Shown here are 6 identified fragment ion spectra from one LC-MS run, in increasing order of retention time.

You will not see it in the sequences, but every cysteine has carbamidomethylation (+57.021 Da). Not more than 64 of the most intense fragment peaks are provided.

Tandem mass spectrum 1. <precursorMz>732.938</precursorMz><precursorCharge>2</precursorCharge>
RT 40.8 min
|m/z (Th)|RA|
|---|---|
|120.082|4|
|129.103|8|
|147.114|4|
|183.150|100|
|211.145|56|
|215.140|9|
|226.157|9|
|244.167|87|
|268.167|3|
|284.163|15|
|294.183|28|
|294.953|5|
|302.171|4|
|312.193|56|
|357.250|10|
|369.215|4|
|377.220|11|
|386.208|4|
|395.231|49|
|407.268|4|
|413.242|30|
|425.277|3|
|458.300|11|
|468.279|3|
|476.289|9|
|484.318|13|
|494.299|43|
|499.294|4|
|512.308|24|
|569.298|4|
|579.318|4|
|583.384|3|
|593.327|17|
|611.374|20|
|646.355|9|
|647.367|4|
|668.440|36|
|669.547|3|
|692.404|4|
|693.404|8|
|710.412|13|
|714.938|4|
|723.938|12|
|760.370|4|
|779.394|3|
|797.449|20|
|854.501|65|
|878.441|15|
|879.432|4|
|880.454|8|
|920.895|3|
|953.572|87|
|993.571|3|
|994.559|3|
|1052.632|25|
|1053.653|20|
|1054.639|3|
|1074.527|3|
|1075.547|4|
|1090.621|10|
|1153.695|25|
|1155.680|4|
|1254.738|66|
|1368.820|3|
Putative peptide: PITTVVGEPITIPK, 99%
Mods: none
Calculated mass: 1463.8599 Da
Intensity explained: 83%
What each peak is: 129.103 = y1-18; 147.114 = y1; 183.150 = a2; 211.145 = b2; 215.140 = internal IT; 226.157 = y2-18; 244.167 = y2; 284.163 = internal TTV-18; 294.183 = b3-18; 302.171 = internal TTV; 312.193 = b3; 357.250 = y3; 395.231 = b4-18; 413.242 = b4; 425.277 = internal PITI; 458.300 = y4; 468.279 = y9-18^2+; 484.318 = a5; 494.299 = b5-18; 512.308 = b5; 583.384 = a6; 611.374 = b6; 668.440 = y6; 723.938 = prec-18^2+; 797.449 = b8; 854.501 = y8; 953.572 = y9; 1052.632 = y10; 1090.621 = b11-18; 1153.695 = y11; 1254.738 = y12

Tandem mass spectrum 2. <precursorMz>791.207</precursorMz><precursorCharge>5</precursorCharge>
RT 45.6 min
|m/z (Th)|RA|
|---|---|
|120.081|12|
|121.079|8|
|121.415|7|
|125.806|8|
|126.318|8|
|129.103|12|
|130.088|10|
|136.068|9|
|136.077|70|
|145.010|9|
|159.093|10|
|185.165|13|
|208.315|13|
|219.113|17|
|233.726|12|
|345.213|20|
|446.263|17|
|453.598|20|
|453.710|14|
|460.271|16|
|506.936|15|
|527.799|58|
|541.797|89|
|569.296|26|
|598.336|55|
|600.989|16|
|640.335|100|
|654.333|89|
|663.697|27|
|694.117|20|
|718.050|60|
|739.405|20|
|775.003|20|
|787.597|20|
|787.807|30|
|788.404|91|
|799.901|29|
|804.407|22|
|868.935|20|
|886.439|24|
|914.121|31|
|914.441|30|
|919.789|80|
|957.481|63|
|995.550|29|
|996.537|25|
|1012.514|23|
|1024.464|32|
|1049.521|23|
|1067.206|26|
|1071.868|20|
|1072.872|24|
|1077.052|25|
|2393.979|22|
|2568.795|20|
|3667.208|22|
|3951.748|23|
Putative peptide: LGKRM[Oxidation]GFLYLTFYGHTWQVQDKIDANNVAYTTGK, 90%
Mods: oxidation on M5
Calculated mass: 3950.9778 Da
Intensity explained: 42%
What each peak is: 120.081 = imm. F; 129.103 = y1-18; 130.088 = y1-17; 136.077 = imm. Y; 159.093 = imm. W; 460.271 = b8^2+; 541.797 = b9^2+; 569.296 = y5; 598.336 = b10^2+; 600.989 = b15^3+; 640.335 = y6; 739.405 = y7; 787.597 = prec-18^5+; 787.807 = prec-17^5+; 868.935 = y16^2+; 919.789 = y24^3+; 957.481 = y25^3+; 1049.521 = y27^3+; 1071.868 = b27^3+

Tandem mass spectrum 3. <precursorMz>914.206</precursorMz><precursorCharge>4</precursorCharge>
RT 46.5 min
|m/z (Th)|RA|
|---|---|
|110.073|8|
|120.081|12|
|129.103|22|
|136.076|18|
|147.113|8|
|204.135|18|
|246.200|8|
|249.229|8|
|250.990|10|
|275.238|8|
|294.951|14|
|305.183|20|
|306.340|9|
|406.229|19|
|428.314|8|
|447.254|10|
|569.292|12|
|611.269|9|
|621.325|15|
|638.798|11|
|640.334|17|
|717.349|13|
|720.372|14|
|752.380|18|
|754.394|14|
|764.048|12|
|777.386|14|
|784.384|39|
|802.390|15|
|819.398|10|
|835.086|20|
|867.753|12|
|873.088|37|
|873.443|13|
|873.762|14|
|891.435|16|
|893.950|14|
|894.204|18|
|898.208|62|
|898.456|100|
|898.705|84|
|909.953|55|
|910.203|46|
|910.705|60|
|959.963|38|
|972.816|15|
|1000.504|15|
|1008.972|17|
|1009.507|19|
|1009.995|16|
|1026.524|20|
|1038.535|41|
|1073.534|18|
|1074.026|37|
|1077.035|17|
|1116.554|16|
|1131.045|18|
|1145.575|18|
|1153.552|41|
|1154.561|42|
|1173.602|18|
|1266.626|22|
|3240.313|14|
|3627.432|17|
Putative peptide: RM[Oxidation]GFLYLTFYGHTWQVQDKIDANNVAYTTGK, 90%
Mods: oxidation on M2
Calculated mass: 3652.7773 Da
Intensity explained: 52%
What each peak is: 110.073 = imm. H; 120.081 = imm. F; 129.103 = y1-18; 136.076 = imm. Y; 147.113 = y1; 204.135 = y2; 305.183 = y3; 406.229 = y4; 569.292 = y5; 621.325 = b5; 640.334 = y6; 784.384 = b6; 802.390 = b13^2+; 819.398 = y15^2+; 898.208 = prec-64^4+; 898.456 = prec-64^4+ iso1; 898.705 = prec-64^4+ iso2; 909.953 = prec-17^4+; 910.203 = prec-17^4+ iso1; 1038.535 = y10; 1145.575 = b9; 1153.552 = y11; 1154.561 = y11 iso1; 1266.626 = y12

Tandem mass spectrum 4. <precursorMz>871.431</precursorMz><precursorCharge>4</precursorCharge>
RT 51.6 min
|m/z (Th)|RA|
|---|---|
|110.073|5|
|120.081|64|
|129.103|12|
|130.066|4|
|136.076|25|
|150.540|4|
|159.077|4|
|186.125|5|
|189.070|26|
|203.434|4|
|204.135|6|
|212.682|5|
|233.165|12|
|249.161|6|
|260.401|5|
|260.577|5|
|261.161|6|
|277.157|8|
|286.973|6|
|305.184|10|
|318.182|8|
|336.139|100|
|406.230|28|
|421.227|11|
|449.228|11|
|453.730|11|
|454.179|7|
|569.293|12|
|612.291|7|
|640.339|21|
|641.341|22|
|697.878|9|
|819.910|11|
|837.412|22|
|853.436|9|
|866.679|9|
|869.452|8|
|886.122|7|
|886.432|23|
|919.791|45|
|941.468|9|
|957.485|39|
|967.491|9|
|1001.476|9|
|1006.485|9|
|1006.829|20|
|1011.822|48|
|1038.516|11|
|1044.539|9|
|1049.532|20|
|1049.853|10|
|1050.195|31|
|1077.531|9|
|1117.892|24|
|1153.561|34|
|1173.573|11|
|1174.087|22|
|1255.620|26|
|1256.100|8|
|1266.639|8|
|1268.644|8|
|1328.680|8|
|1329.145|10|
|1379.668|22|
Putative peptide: MGFLYLTFYGHTWQVQ[Deamidated]DKIDANNVAYTTGK, 95%
Mods: deamidation on Q16
Calculated mass: 3481.6653 Da
Intensity explained: 67%
What each peak is: 110.073 = imm. H; 120.081 = imm. F; 129.103 = y1-18; 136.076 = imm. Y; 159.077 = internal TG; 186.125 = y2-18; 189.070 = b2; 204.135 = y2; 233.165 = internal FL-28; 249.161 = internal LY-28; 261.161 = internal FL; 277.157 = internal LY; 305.184 = y3; 318.182 = internal GFL; 336.139 = b3; 406.230 = y4; 421.227 = a4; 449.228 = b4; 569.293 = y5; 612.291 = b5; 640.339 = y6; 697.878 = y13^2+; 819.910 = y15^2+; 837.412 = y22^3+; 853.436 = y8; 869.452 = y16^2+; 886.432 = y23^3+; 967.491 = y9; 1038.516 = y10; 1049.853 = y27^3+; 1050.195 = y27^3+ iso1; 1117.892 = y29^3+; 1153.561 = y11; 1174.087 = y21^2+; 1255.620 = y22^2+; 1266.639 = y12; 1329.145 = y23^2+; 1379.668 = y24^2+

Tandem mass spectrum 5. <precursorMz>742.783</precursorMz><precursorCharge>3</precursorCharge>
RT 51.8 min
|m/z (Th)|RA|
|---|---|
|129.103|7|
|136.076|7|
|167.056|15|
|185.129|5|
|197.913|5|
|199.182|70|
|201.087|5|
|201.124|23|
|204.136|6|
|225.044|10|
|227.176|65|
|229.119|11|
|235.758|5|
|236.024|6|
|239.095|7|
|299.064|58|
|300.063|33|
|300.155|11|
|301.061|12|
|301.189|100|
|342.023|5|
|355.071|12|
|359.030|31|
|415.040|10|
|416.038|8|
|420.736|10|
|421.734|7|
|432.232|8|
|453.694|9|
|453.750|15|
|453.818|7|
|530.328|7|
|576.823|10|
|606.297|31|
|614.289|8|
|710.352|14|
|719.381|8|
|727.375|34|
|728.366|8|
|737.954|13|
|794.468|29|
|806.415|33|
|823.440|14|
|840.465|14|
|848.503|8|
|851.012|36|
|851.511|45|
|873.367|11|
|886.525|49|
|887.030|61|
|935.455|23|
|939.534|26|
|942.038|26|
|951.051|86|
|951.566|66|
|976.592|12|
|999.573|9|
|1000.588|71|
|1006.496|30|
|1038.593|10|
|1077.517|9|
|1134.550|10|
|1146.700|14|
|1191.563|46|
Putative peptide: LLVEALDVNIGIKGLIFDRK, 90%
Mods: none
Calculated mass: 2225.3147 Da
Intensity explained: 41%
What each peak is: 129.103 = y1-18; 199.182 = a2; 227.176 = b2; 300.155 = internal VEA; 794.468 = y14^2+; 848.503 = y7; 851.012 = y15^2+; 851.511 = y15^2+ iso1; 886.525 = y16^2+; 887.030 = y16^2+ iso1; 942.038 = y17-18^2+; 951.051 = y17^2+; 976.592 = y8; 1000.588 = y18^2+; 1146.700 = y10
Apparently also in the isolation window: NGSGNAIIIVVGGAAESLSSMPGK, charge 3, m/z 743.73; its peaks: 204.136 = y2; 301.189 = y3; 432.232 = y4; 606.297 = y6; 614.289 = b7; 719.381 = y7; 727.375 = b8; 806.415 = y8; 840.465 = b9; 935.455 = y9; 939.534 = b10; 1006.496 = y10; 1038.593 = b11; 1134.550 = y12

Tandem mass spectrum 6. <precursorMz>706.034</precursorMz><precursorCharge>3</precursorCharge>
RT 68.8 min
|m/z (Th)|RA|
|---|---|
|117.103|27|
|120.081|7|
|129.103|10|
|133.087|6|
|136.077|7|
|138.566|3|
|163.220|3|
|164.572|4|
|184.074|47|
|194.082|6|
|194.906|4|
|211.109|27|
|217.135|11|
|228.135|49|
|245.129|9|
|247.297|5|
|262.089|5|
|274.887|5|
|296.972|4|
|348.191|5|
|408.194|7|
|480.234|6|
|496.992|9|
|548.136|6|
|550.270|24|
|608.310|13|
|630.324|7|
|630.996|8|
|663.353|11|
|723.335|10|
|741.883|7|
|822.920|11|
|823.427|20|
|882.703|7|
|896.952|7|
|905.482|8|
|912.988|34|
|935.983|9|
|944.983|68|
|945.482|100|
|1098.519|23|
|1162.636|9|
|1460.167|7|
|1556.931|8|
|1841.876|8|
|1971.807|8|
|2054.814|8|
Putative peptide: VQPFYAALKEFVDLM[Oxidation]NSK, 90%
Mods: oxidation on M15
Calculated mass: 2115.0711 Da
Intensity explained: 66%
What each peak is: 120.081 = imm. F; 129.103 = y1-18; 136.077 = imm. Y; 211.109 = b2-17; 228.135 = b2; 348.191 = y3; 408.194 = internal PFY; 550.270 = internal PFYAA; 608.310 = y5; 630.324 = y16^3+; 663.353 = internal PFYAAL; 723.335 = y6; 822.920 = y14^2+; 823.427 = y14^2+ iso1; 905.482 = y8-64; 912.988 = y16-64^2+; 935.983 = y16-18^2+; 944.983 = y16^2+; 945.482 = y16^2+ iso1; 1098.519 = y9

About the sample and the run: The sample under study is from Homo sapiens. Enzyme used for proteolysis: trypsin. Fragmentation type: HCD.